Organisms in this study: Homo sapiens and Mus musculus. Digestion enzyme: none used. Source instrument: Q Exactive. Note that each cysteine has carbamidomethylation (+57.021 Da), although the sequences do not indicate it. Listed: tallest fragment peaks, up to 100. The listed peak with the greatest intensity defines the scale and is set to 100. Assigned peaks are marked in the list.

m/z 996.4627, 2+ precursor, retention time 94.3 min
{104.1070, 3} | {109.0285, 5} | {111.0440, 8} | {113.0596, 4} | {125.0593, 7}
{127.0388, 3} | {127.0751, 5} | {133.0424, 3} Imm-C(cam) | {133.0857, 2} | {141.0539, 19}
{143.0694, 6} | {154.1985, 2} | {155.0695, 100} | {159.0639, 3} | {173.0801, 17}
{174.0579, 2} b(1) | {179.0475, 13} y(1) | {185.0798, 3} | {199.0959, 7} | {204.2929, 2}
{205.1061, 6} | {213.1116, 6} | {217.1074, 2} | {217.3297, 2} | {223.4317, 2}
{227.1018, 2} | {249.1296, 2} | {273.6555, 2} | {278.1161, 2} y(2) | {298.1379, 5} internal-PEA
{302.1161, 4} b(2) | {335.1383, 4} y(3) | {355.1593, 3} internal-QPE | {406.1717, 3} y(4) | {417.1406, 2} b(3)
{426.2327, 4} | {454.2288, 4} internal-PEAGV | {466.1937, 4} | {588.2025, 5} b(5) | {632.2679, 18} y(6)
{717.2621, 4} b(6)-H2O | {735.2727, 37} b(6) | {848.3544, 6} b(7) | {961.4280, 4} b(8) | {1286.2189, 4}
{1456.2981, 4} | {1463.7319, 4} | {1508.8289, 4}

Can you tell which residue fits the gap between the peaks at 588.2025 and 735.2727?
A residue mass of 147.0684, that of phenylalanine (F), matches the observed gap of 147.0702.

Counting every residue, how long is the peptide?
18 residues long.

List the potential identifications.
{"(ac)-MQDGNFLLSALQPEAGVC": "99%"}

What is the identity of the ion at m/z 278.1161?
mz=278.1161; ion=y(2); description=the last 2 residues (VC), charge 1+

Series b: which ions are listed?
b1, b2, b3, b5, b6, b7 and b8.